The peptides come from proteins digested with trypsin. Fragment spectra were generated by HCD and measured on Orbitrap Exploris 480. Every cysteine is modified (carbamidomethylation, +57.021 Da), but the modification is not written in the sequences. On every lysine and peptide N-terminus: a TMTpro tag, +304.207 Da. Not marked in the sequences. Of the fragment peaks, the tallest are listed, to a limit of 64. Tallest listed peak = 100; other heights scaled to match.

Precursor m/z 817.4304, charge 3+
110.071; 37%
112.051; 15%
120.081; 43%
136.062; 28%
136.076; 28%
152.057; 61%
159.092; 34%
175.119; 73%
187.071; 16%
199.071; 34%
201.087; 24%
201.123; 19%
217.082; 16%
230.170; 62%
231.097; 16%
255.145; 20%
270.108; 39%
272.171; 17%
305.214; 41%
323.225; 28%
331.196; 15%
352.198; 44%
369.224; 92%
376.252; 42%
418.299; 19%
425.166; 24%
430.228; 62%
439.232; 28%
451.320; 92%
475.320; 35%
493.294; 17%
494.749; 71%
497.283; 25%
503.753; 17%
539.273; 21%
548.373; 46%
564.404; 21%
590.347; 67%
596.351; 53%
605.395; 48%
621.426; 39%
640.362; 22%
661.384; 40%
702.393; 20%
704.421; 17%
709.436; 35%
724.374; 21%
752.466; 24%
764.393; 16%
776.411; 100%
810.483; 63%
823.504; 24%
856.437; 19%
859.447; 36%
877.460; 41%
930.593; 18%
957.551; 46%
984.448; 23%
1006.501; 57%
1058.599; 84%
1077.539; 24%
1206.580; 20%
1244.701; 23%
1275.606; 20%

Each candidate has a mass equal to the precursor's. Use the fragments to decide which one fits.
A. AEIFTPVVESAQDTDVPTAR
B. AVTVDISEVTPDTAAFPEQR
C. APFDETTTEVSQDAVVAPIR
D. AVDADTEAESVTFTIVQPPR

The answer is AVDADTEAESVTFTIVQPPR, option D. b and y ions matched to peaks: 3 for A, 3 for B, 2 for C and 19 for D.

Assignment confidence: secure, 99%
Annotated peaks:
776.411,b5+
369.224,y3+
1058.599,y9+
175.119,y1+
590.347,b3+
810.483,y7+
1006.501,b7+
596.351,y5+
957.551,y8+
352.198,y3-NH3+
120.081,imm. F
376.252,b1+
877.460,b6+
305.214,tag ion
661.384,b4+
859.447,b6-H2O+
475.320,b2+
709.436,y6+
199.071,DT-H2O internal
497.283,y4+
201.087,EA internal
1077.539,b8+
1244.701,y11+
1275.606,b10-H2O+
1206.580,b9+
255.145,y2-NH3+
201.123,VT internal
272.171,y2+
217.082,DT internal
187.071,DA internal
231.097,TE internal